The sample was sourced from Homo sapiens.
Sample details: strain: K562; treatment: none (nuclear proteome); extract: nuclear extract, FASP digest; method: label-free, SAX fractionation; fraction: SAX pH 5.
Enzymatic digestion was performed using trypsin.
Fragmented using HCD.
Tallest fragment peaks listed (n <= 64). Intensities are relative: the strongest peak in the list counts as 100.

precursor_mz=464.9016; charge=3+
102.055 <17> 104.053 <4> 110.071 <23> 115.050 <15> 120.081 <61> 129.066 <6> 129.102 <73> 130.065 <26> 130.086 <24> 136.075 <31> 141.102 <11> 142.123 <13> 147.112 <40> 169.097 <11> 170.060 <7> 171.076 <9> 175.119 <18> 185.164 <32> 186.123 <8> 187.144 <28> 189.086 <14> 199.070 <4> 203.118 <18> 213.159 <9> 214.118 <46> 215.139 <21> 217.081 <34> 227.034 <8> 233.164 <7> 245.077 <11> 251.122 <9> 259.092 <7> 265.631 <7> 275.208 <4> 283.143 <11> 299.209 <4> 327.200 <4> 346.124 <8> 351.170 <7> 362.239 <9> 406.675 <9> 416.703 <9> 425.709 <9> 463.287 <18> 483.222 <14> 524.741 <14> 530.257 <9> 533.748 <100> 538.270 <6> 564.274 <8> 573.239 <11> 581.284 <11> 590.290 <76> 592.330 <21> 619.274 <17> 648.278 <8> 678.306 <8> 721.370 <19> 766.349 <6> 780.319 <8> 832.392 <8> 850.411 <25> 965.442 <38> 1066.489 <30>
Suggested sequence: GGVITDEEETSKK
Confidence: 0.99
Elemental formula: C57H97N15O25
Calculated mass: 1391.6780 Da
Share of listed intensity explained: 68%
Cleavages seen: 11 of 12
Protein match: DNA polymerase epsilon catalytic subunit A (POLE, Q07864)
Assigned peaks:
| m/z | ion |
|---|---|
| 147.112 | y1 |
| 275.208 | y2 |
| 362.239 | y3 |
| 463.287 | y4 |
| 592.330 | y5 |
| 721.370 | y6 |
| 850.411 | y7 |
| 425.709 | y7²⁺ |
| 965.442 | y8 |
| 483.222 | y8²⁺ |
| 1066.489 | y9 |
| 533.748 | y9²⁺ |
| 590.290 | y10²⁺ |
| 115.050 | b2 |
| 214.118 | b3 |
| 327.200 | b4 |
| 129.102 | y1-H2O |
| 130.086 | y1-NH3 |
| 416.703 | y7-H2O²⁺ |
| 524.741 | y9-H2O²⁺ |
| 581.284 | y10-H2O²⁺ |
| 186.123 | a3 |
| 299.209 | a4 |
| 171.076 | int. TS-H2O |
| 185.164 | int. VI-CO |
| 187.144 | int. IT-CO |
| 189.086 | int. TS |
| 199.070 | int. TD-H2O |
| 213.159 | int. VI |
| 215.139 | int. IT |
| 217.081 | int. TD |
| 245.077 | int. DE |
| 259.092 | int. EE |
| 346.124 | int. TDE |
| 102.055 | imm. E |